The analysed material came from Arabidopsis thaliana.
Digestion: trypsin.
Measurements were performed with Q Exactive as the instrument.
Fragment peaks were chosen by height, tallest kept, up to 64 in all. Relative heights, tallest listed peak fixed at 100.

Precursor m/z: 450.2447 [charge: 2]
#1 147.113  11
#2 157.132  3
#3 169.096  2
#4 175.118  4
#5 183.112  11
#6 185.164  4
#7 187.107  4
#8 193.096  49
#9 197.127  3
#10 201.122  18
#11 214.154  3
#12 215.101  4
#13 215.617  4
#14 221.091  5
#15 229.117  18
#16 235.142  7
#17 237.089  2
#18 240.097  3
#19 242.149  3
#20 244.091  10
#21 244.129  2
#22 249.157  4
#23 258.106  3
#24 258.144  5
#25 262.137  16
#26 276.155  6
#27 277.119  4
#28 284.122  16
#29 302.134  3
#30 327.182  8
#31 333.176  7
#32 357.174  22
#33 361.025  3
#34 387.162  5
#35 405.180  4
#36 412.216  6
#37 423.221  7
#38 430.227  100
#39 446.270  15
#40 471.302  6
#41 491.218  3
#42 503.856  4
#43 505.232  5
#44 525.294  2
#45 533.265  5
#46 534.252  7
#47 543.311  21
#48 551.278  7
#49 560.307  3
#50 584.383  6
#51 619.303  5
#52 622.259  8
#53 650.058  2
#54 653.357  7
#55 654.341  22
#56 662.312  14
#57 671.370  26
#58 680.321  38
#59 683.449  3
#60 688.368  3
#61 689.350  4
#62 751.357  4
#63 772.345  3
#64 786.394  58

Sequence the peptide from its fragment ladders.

Precursor (2+) at m/z 450.2447: neutral mass 898.475 Da.

The y ladder begins at 19.018 (water plus a proton) and is read from the C-terminus:
y1 147.113: +128.095 = K
y2 262.137: +115.024 = D
y3 333.176: +71.039 = A
y4 430.227: +97.051 = P
y5 543.311: +113.084 = L/I
y7 786.394: +243.083 = a mass that would fit D + Q, or E + N, or G + W
Spacing between the final y ion and MH+: 113.09 = L/I

That gives L{243.083}LPADK; these steps do not settle the rest. Read L as L or I.

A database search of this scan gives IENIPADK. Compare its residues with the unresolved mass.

The gap of 243.083 is EN, calculated 243.086.
The whole peptide comes to 898.476 Da, against 898.475 measured.

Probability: 0.98
Explained peaks:
y1 147.113
y2 262.137
y3 333.176
y4 430.227
y4^2 215.617
y5 543.311
y7 786.394
b3 357.174
y2-H2O 244.129
y4-H2O 412.216
y5-H2O 525.294
PAD internal 284.122